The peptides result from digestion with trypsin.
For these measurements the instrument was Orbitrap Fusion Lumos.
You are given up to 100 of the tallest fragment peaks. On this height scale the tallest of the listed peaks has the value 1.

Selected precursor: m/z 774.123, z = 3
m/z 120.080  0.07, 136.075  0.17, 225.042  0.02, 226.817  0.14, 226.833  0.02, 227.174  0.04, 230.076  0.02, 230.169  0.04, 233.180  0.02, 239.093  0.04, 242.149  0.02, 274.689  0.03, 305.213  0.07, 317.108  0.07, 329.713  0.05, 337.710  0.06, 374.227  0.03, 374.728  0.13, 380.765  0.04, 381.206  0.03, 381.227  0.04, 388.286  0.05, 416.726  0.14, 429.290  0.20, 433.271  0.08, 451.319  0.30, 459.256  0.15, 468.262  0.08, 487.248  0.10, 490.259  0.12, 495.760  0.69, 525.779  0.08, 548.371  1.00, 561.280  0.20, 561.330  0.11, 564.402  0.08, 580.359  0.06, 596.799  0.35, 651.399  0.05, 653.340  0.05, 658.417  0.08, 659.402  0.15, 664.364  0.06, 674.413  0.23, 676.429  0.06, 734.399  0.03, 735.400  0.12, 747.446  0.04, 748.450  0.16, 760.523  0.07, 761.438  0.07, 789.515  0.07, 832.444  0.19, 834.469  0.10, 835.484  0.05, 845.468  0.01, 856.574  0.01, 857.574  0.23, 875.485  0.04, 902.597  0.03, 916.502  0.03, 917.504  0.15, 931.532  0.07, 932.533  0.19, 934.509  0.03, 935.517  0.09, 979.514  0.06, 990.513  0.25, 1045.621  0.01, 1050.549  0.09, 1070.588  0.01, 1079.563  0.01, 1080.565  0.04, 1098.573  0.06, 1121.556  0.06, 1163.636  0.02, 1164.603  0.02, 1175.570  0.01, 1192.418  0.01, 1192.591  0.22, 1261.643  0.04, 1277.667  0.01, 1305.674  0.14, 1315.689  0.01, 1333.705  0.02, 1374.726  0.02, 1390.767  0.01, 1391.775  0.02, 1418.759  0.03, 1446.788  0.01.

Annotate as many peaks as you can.
451.319 y(1), 548.371 y(2), 274.689 y(2)++, 676.429 y(3), 789.515 y(4), 902.597 y(5), 433.271 b(1), 561.330 b(2), 674.413 b(3), 761.438 b(4), 875.485 b(5), 990.513 b(6), 1121.556 b(7), 1192.591 b(8), 1305.674 b(9), 1418.759 b(10), 658.417 y(3)-H2O, 659.402 y(3)-NH3, 1175.570 b(8)-NH3, 1164.603 a(8), 1390.767 a(10), 317.108 internal SND, 305.213 intact tag, 1391.775 a(10) 13C

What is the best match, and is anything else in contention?
#1 (+304.21)-QQLSNDMALILLQPK(+304.21) - 0.99
Likely also present: (+304.21)-NQVDAFALTSLPPVIK(+304.21) (3+), giving 564.402 y(2), 760.523 y(4), 832.444 b(5), 857.574 y(5), 979.514 b(6), 1050.549 b(7), 1163.636 b(8)